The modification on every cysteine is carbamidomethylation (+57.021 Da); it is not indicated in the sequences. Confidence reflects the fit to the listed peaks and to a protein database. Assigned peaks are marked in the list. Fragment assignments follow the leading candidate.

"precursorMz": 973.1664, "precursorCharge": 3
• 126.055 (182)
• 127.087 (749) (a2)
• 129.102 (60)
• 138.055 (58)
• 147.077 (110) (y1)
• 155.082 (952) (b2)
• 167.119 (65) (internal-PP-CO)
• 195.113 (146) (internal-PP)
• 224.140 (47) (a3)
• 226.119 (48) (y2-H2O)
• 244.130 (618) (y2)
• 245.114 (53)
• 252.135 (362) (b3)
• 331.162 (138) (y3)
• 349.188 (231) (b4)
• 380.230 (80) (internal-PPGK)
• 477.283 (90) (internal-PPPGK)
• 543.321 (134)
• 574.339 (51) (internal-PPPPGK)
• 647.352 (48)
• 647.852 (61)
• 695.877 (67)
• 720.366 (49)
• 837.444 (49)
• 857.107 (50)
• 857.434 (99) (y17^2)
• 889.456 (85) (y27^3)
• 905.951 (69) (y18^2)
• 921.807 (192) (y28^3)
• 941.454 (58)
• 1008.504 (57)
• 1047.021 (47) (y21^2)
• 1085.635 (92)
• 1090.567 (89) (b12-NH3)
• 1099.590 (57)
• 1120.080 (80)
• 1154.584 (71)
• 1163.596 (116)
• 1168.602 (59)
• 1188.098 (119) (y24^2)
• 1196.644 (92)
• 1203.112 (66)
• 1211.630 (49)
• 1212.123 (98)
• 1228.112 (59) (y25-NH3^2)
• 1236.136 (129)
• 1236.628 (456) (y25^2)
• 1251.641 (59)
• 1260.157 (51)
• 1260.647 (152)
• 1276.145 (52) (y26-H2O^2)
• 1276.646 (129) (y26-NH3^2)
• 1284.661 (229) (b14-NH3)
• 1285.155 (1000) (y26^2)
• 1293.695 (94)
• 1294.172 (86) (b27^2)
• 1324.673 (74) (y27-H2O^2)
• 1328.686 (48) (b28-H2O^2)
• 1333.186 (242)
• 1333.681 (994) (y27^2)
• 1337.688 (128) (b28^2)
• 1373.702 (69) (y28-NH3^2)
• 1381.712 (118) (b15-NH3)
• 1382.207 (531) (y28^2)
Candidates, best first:
* GPPPPPPGKPQGPPPQGGRPQ[Deamidated]GPPQGQSPQ [35%]
* GPPPPPPGKPQGPPPQGGRPQGPPQ[Deamidated]GQSPQ [30%]
* GPPPPPPGKPQGPPPQGGRPQGPPQGQ[Deamidated]SPQ [20%]
The site of the modification is ambiguous.
Taxon: Homo sapiens | Precursor neutral mass: 2916.477 Da

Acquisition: The sample material stems from Homo sapiens. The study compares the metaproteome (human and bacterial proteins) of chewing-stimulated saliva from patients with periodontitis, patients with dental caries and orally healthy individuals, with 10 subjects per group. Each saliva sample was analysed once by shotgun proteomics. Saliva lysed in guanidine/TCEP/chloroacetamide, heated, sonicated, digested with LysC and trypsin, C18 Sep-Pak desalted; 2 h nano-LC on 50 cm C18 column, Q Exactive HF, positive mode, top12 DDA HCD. The sample: material: stimulated saliva; extract: LysC and trypsin digest; method: nano-LC C18 reversed phase, Q Exactive HF, top12 DDA HCD. Fragmentation type: HCD.